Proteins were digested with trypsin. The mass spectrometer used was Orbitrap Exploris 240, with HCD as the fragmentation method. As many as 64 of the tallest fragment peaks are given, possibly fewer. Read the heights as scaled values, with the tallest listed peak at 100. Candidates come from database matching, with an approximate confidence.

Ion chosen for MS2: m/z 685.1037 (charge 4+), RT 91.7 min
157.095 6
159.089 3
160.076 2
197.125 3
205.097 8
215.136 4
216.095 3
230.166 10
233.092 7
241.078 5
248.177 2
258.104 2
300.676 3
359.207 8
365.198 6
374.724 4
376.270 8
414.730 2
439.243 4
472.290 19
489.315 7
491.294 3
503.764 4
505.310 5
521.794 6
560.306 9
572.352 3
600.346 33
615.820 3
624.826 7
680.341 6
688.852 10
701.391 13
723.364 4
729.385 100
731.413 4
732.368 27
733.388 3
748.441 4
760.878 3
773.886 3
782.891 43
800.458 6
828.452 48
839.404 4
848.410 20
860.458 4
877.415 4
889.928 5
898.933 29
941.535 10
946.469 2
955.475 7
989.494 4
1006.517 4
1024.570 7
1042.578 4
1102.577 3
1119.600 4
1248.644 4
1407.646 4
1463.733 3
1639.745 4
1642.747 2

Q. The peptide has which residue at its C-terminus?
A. K (lysine).

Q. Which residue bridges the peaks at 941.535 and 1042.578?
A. The gap equals 101.043 and corresponds to threonine (T), which has a residue mass of 101.048.

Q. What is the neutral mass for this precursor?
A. (m/z − 1.00728) × 4 = 2736.386 Da.

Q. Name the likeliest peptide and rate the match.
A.
1. (tmt)-ELQEVITMTSQELEESREK(tmt), 99%

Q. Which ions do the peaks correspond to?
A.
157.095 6 ?
159.089 3 ?
160.076 2 ?
197.125 3 internal IT-H2O
205.097 8 internal TM-CO
215.136 4 internal IT
216.095 3 internal SQ
230.166 10 intact tag
233.092 7 internal TM
241.078 5 ?
248.177 2 ?
258.104 2 internal QE
300.676 3 ?
359.207 8 b1
365.198 6 ?
374.724 4 y4++
376.270 8 y1
414.730 2 ?
439.243 4 y5++
472.290 19 b2
489.315 7 ?
491.294 3 ?
503.764 4 y6++
505.310 5 y2
521.794 6 ?
560.306 9 y7++
572.352 3 a3
600.346 33 b3
615.820 3 y8-H2O++
624.826 7 y8++
680.341 6 y9-NH3++
688.852 10 y9++
701.391 13 a4
723.364 4 y10-H2O++
729.385 100 b4
731.413 4 y4-NH3
732.368 27 y10++
733.388 3 ?
748.441 4 y4
760.878 3 ?
773.886 3 y11-H2O++
782.891 43 y11++
800.458 6 a5
828.452 48 b5
839.404 4 y12-H2O++
848.410 20 y12++
860.458 4 y5-NH3
877.415 4 ?
889.928 5 y13-H2O++
898.933 29 y13++
941.535 10 b6
946.469 2 y14-H2O++
955.475 7 y14++
989.494 4 y6-NH3
1006.517 4 y6
1024.570 7 b7-H2O
1042.578 4 b7
1102.577 3 y7-NH3
1119.600 4 y7
1248.644 4 y8
1407.646 4 ?
1463.733 3 y10
1639.745 4 ?
1642.747 2 ?

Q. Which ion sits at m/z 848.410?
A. The ion y12++ gives the peak at m/z 848.410; it corresponds to the last 12 residues (MTSQELEESREK), charge 2+.

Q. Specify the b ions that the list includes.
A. b1, b2, b3, b4, b5, b6 and b7.

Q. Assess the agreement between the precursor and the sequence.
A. Taking 685.1137 as the calculated m/z, the error equals -14.6 ppm.

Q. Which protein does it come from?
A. Golgin subfamily A member 3 (Golga3, P55937), residues 1060 to 1078.